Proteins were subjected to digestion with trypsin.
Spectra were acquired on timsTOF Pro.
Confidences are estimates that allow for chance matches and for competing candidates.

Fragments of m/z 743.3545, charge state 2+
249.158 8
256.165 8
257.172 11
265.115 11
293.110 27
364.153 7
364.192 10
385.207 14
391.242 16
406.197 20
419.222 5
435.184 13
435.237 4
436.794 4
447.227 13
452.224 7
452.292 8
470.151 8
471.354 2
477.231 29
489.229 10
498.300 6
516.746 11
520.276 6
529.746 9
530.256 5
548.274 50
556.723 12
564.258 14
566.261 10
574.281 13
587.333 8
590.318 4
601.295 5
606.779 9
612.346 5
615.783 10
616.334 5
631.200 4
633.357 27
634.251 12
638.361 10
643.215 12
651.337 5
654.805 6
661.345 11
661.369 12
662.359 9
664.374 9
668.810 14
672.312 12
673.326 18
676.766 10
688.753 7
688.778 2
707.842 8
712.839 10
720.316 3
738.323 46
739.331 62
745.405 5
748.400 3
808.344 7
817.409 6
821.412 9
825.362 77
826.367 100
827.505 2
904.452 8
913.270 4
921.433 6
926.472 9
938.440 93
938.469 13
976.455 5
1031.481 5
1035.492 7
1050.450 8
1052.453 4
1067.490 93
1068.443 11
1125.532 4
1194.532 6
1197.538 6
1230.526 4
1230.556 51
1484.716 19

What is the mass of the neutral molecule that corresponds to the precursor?
1484.694 Da, where the mass equals 2 times (m/z − 1.00728).

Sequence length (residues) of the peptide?
14 residues long.

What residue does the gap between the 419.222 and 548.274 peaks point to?
For a gap of 129.052, the match is glutamate (E), with residue mass 129.043.

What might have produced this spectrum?
AAIYELSSSNSESK
Estimated confidence: confident, 98%

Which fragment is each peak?
564.258	y5
738.323	y7
825.362	y8
938.440	y9
1067.490	y10
1230.556	y11
615.783	y11^2
672.312	y12^2
707.842	y13^2
256.165	b3
419.222	b4
548.274	b5
661.345	b6
748.400	b7
720.316	y7-H2O
808.344	y8-NH3
921.433	y9-NH3
1050.450	y10-NH3
606.779	y11-H2O^2
530.256	b5-H2O
817.409	b8-H2O
904.452	b9-H2O
520.276	a5
633.357	a6
406.197	internal-IYE

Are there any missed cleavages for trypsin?
The peptide contains none.

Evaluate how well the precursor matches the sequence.
m/z calculated: 743.3570. Resulting error: -3.4 ppm.

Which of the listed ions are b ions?
b3, b4, b5, b6 and b7.